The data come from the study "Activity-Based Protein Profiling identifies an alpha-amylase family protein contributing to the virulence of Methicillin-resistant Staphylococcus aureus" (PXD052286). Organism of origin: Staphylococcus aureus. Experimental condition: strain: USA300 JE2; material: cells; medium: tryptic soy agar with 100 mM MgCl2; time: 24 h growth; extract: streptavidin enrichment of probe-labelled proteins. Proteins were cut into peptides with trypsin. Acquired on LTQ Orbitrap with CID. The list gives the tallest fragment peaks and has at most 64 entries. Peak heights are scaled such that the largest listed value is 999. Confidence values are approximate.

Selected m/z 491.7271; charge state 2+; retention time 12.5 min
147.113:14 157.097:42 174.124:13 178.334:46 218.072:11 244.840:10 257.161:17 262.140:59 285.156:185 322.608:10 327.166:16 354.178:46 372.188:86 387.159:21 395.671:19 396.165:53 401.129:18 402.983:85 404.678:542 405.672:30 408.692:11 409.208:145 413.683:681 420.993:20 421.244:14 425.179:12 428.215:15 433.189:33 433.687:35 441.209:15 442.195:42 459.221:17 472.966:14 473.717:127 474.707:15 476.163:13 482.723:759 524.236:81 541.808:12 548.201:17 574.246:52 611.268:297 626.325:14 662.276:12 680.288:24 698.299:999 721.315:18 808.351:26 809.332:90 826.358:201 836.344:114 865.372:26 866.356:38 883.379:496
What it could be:
1. VGQSSDFDK (prob. 0.99)
Formula: C41H63N11O17
Error: -0.7 ppm
Share of listed intensity explained: 89%
Bond coverage: 8 of 8
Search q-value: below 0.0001
From protein: DNA-directed RNA polymerase subunit alpha (rpoA, P66705)
Fragment matches:
m/z 698.299: y6
m/z 482.723: precursor-H2O 2+
m/z 413.683: y7 2+
m/z 404.678: y7-H2O 2+
m/z 883.379: y8
m/z 611.268: y5
m/z 826.358: y7
m/z 285.156: b3
m/z 409.208: y3
m/z 836.344: b8
m/z 809.332: y7-NH3
m/z 372.188: b4
m/z 524.236: y4
m/z 262.140: y2
m/z 574.246: b6
m/z 354.178: b4-H2O
m/z 442.195: y8 2+
m/z 157.097: b2
m/z 866.356: y8-NH3
m/z 433.687: y8-H2O 2+ iso1
m/z 433.189: y8-H2O 2+
m/z 808.351: y7-H2O
m/z 865.372: y8-H2O
m/z 680.288: y6-H2O
m/z 721.315: b7
m/z 459.221: b5
m/z 257.161: a3
m/z 441.209: b5-H2O
m/z 147.113: y1